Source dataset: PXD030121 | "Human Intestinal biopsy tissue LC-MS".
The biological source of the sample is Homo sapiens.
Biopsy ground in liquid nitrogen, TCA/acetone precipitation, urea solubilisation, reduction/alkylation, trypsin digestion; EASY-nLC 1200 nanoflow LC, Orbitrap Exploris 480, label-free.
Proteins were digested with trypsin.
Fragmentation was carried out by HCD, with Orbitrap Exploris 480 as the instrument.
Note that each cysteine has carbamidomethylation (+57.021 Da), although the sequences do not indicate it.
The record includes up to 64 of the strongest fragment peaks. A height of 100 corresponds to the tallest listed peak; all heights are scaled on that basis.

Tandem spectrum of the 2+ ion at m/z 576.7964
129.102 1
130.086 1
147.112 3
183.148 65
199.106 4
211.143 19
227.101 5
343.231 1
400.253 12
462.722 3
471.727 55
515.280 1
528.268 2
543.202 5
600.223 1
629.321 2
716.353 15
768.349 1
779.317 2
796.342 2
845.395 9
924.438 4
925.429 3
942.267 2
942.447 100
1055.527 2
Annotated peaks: 942.447 -> y9; 183.148 -> a2; 471.727 -> y9++; 211.143 -> b2; 716.353 -> y7; 400.253 -> y4; 845.395 -> y8; 227.101 -> int. PE; 543.202 -> int. PESND; 199.106 -> int. PE-CO; 924.438 -> y9-H2O; 147.112 -> y1; 925.429 -> y9-NH3; 462.722 -> y9-H2O++; 528.268 -> y10++; 629.321 -> y6; 1055.527 -> y10; 129.102 -> y1-H2O; 515.280 -> y5; 600.223 -> int. PESNDG; 343.231 -> y3; 130.086 -> y1-NH3
Interpretation: PIPESNDGPVK
Certainty: 99%
Also possible: none in contention
Mods: none | Molecular formula: C50H81N13O18 | Mass error: -3.5 ppm | Share of listed intensity explained: 98% | Cleavages seen: 9 of 10 | Protein match: Protein disulfide-isomerase A3 (PDIA3, P30101) | Termini: one end was not made by the enzyme | Residues whose order the peaks leave open: P9-V10